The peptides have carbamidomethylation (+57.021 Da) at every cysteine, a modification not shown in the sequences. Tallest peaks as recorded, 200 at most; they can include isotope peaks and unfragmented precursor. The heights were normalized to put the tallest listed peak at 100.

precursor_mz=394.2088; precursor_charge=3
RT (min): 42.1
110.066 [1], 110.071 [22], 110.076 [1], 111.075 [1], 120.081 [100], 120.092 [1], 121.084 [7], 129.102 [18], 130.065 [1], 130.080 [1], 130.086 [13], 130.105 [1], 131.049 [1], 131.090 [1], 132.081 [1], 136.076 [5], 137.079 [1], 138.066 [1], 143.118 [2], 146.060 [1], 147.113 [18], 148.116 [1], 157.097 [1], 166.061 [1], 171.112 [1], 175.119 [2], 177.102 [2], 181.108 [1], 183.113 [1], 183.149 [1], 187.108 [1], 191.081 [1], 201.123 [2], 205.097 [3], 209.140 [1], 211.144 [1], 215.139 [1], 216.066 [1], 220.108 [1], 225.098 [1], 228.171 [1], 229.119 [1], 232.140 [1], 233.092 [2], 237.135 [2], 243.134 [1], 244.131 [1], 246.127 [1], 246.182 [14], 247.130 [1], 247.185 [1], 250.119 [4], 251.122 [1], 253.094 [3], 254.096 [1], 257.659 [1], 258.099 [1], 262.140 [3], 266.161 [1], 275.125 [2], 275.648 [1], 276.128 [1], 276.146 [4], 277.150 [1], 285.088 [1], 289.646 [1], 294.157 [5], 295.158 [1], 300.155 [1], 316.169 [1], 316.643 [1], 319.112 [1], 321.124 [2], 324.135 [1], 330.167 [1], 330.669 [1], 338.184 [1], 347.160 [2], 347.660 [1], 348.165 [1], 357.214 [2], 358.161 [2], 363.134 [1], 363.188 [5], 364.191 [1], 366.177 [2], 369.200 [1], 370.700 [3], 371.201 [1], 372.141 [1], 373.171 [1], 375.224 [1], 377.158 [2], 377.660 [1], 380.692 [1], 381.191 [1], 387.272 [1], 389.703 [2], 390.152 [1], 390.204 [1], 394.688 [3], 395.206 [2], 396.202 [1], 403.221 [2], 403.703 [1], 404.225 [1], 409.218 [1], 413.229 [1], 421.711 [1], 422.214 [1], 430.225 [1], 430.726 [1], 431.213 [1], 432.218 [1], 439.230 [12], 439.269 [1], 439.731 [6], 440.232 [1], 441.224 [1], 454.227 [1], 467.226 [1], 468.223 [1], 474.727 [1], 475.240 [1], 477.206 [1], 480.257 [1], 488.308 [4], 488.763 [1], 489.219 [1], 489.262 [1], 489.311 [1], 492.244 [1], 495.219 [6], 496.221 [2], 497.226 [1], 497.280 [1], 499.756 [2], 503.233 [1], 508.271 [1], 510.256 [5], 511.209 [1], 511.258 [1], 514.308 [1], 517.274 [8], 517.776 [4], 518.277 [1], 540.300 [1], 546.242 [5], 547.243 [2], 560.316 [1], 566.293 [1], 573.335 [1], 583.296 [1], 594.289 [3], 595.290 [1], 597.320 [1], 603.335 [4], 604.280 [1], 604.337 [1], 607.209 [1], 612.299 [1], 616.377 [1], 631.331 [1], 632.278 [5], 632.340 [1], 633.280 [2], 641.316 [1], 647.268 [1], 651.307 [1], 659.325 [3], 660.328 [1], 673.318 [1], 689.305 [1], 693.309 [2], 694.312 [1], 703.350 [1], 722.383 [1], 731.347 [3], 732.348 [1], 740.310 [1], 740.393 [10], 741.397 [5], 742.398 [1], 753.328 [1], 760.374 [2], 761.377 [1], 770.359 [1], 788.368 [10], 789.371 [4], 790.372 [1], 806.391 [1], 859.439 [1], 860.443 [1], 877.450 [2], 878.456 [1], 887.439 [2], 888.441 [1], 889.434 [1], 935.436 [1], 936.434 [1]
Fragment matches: y1 +K 147.113, y2 +V 246.182, y3 +E 375.224, y4 +L 488.308, y5 +D 603.335, y6 +H 740.393, y6^2+ 370.700, y7 +H 877.450, y7^2+ 439.230, y8^2+ +V 488.763, y9^2+ +G 517.274, b2 +FG 205.097, b4 +VH 441.224, b5^2+ +H 289.646, b6 +D 693.309, b6^2+ 347.160, b7 +L 806.391, b7^2+ 403.703, b8 +E 935.436, b8^2+ 468.223, y1-H2O 129.102, y1-NH3 130.086, y2-H2O 228.171, y3-H2O 357.214, y6-H2O 722.383, y7-H2O 859.439, y7-H2O^2+ 430.225, y9-H2O^2+ 508.271, a2 177.102, a4 413.229, int(GV) 157.097, int(DL-CO) 201.123, int(VH-CO) 209.140, int(LE-CO) 215.139, int(HD-CO) 225.098, int(DL) 229.119, int(VH) 237.135, int(LE) 243.134, int(HH-CO) 247.130, int(HD) 253.094, int(HH) 275.125, int(GVH) 294.157, int(DLE) 358.161, int(HDL) 366.177, int(HHD) 390.152, int(GVHH) 431.213, int(VHHD) 489.219, int(HDLE) 495.219, int(HHDL) 503.233, imm H 110.071, imm F 120.081, imm H isotope 111.075, imm F isotope 121.084, y1-NH3 isotope 131.090, y1 isotope 148.116, y2 isotope 247.185, int(HD) isotope 254.096, int(HH) isotope 276.128, int(GVH) isotope 295.158, b6^2+ isotope 347.660, y6^2+ isotope 371.201, y7-H2O^2+ isotope 430.726, int(GVHH) isotope 432.218, y7^2+ isotope 439.731, y7^2+ 2nd isotope 440.232, y8^2+ isotope 489.262, int(HDLE) isotope 496.221, int(HDLE) 2nd isotope 497.226, y9^2+ isotope 517.776, y9^2+ 2nd isotope 518.277, y5 isotope 604.337, b6 isotope 694.312, y6 isotope 741.397, y6 2nd isotope 742.398, y7-H2O isotope 860.443, y7 isotope 878.456, b8 isotope 936.434
Best match: FGVHHDLEVK, probability 0.99
Calculated mass: 1179.6037 Da
Precursor mass error: +0.8 ppm
Matched intensity: 68%
Precursor neutral mass: 1179.605 Da
Stretches of unproven order: none

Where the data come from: Digestion was done with trypsin. The instrument was Orbitrap Exploris 480, and the fragmentation method was HCD.